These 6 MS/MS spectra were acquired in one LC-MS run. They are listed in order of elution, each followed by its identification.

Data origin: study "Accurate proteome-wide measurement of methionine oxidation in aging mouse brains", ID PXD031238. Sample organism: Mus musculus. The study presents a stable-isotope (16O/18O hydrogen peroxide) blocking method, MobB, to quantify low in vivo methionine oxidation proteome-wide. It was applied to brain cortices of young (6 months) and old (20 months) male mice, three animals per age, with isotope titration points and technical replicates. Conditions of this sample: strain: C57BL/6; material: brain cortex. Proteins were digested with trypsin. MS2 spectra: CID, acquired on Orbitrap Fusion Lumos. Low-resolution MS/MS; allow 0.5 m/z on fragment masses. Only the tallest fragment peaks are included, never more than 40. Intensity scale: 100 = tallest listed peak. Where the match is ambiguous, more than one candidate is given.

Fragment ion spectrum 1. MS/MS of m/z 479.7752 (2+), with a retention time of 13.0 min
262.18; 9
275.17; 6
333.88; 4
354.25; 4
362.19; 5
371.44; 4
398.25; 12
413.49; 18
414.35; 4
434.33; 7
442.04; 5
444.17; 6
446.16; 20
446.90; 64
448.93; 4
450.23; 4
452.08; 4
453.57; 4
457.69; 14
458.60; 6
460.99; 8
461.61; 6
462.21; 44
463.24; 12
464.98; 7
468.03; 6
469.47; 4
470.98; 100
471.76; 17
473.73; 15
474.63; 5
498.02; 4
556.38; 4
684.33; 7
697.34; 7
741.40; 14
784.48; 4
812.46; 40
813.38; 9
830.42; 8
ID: RLQGTQGAK
Match probability: 99%
Lower-ranked matches: none close
Monoisotopic mass: 957.5356 Da; Cleavages seen: 5 of 8; Order not shown by the fragments: R1-Q3, G4-T5
Explained peaks: 275.17 y3, 398.25 b3, 556.38 b5, 684.33 b6, 741.40 b7, 812.46 b8, 470.98 precursor-H2O++, 813.38 b8 13C

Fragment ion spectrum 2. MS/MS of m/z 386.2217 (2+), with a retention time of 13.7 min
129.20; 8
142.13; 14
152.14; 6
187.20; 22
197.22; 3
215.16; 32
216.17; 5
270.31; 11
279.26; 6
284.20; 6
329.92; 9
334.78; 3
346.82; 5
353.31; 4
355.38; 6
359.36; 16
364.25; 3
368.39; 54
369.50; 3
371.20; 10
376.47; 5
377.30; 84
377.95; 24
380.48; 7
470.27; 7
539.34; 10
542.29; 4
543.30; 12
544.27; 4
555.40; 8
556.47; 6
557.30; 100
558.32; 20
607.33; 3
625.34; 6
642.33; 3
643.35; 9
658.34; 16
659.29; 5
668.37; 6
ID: LTSVSHK
Match probability: 99%
Lower-ranked matches: none close
Monoisotopic mass: 770.4287 Da; Cleavages seen: 4 of 6; Order not shown by the fragments: S3-V4, S5-H6
Explained peaks: 371.20 y3, 557.30 y5, 279.26 y5++, 658.34 y6, 329.92 y6++, 215.16 b2, 625.34 b6, 129.20 y1-H2O, 539.34 y5-H2O, 270.31 y5-H2O++, 197.22 b2-H2O, 607.33 b6-H2O, 187.20 a2, 377.30 precursor-H2O++, 558.32 y5 13C, 659.29 y6 13C

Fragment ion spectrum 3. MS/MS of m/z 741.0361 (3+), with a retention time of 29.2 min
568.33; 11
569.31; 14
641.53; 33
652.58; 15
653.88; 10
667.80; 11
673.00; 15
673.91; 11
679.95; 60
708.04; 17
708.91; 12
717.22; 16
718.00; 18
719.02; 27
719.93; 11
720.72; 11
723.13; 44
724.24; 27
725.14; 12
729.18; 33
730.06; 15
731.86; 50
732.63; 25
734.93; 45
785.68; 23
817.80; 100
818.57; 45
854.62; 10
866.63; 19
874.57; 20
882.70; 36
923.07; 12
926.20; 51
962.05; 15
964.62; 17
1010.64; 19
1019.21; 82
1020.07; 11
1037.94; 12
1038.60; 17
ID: ALDASGHHETLGEEQRPVFK
Match probability: 90%
Lower-ranked matches: none close
Monoisotopic mass: 2220.0923 Da; Cleavages seen: 10 of 19; Order not shown by the fragments: A1-L2, G6-H7, T10-R16, P17-V18
Explained peaks: 652.58 y11++, 717.22 y12++, 785.68 y13++, 882.70 y15++, 926.20 y16++, 641.53 y17+++, 1019.21 y18++, 679.95 y18+++, 866.63 b16++, 964.62 b18++, 1037.94 b19++

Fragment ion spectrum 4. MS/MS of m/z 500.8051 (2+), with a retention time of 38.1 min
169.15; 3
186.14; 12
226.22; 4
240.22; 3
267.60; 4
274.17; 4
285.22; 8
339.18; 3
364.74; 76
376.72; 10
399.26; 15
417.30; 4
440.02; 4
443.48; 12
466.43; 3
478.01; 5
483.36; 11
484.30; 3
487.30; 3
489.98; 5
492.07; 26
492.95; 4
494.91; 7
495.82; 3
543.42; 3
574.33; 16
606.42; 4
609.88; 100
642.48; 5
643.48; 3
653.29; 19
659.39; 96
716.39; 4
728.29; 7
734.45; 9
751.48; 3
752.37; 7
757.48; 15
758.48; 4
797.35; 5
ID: DKDVLAIVK
Match probability: 90%
Lower-ranked matches: none close
Monoisotopic mass: 999.5964 Da; Cleavages seen: 2 of 8; Order not shown by the fragments: D3-K9
Explained peaks: 757.48 y7, 443.48 y8++, 226.22 b2-H2O, 492.07 precursor-H2O++, 758.48 y7 13C

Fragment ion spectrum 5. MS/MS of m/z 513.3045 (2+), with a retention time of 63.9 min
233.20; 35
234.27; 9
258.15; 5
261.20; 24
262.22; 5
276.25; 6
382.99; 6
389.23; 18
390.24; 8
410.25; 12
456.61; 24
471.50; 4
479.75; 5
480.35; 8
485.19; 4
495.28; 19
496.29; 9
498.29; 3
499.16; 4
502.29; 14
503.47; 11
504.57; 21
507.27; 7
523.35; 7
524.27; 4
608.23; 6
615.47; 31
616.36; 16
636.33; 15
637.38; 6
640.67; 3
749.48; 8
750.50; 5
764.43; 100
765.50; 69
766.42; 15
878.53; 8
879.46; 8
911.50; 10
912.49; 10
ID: FLKIDYVK
Match probability: 99%
Lower-ranked matches: none close
Monoisotopic mass: 1024.5957 Da; Cleavages seen: 5 of 7; Order not shown by the fragments: D5-V7
Explained peaks: 878.53 y7, 261.20 b2, 389.23 b3, 502.29 b4, 879.46 b7, 507.27 y4-NH3, 233.20 a2, 504.57 precursor-H2O++

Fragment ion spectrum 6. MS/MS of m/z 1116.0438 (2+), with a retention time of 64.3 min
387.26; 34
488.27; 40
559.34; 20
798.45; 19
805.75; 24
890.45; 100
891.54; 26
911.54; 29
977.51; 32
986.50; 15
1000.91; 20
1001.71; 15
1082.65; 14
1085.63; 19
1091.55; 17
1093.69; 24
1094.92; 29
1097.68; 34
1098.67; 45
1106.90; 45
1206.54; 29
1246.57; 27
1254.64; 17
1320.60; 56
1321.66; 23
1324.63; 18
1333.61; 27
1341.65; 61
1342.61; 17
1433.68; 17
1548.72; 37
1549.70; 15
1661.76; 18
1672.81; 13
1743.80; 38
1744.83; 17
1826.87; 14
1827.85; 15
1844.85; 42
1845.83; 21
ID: VEVEILDLNDNSPSFATPDR
Match probability: 99%
Lower-ranked matches: none close
Monoisotopic mass: 2230.0754 Da; Cleavages seen: 11 of 19; Order not shown by the fragments: V1-I5, P13-F15, P18-R20
Explained peaks: 387.26 y3, 488.27 y4, 559.34 y5, 890.45 y8, 977.51 y9, 1091.55 y10, 1206.54 y11, 1320.60 y12, 1433.68 y13, 1548.72 y14, 1661.76 y15, 798.45 b7, 911.54 b8, 1254.64 b11, 1341.65 b12, 1672.81 b15, 1743.80 b16, 1844.85 b17, 1324.63 b12-NH3, 1826.87 b17-H2O, 1106.90 precursor-H2O++, 891.54 y8 13C, 1321.66 y12 13C, 1342.61 b12 13C, 1549.70 y14 13C, 1744.83 b16 13C, 1845.83 b17 13C